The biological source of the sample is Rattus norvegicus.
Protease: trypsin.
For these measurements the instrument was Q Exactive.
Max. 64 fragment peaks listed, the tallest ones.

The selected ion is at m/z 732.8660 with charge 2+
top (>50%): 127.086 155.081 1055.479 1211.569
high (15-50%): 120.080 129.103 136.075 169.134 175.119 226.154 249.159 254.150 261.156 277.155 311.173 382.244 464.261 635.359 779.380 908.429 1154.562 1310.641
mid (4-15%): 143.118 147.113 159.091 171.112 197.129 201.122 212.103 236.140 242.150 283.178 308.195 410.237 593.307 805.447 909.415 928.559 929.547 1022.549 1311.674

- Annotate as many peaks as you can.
  175.119: y1 | 464.261: y4 | 593.307: y5 | 779.380: y6 | 908.429: y7 | 1055.479: y8 | 1154.562: y9 | 1211.569: y10 | 1310.641: y11 | 155.081: b2 | 254.150: b3 | 311.173: b4 | 410.237: b5 | 236.140: b3-H2O | 127.086: a2 | 226.154: a3 | 283.178: a4 | 382.244: a5 | 169.134: internal PV-CO | 197.129: internal PV | 120.080: immonium F | 159.091: immonium W

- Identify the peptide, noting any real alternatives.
  GPVGVFEWEAFAR [confident]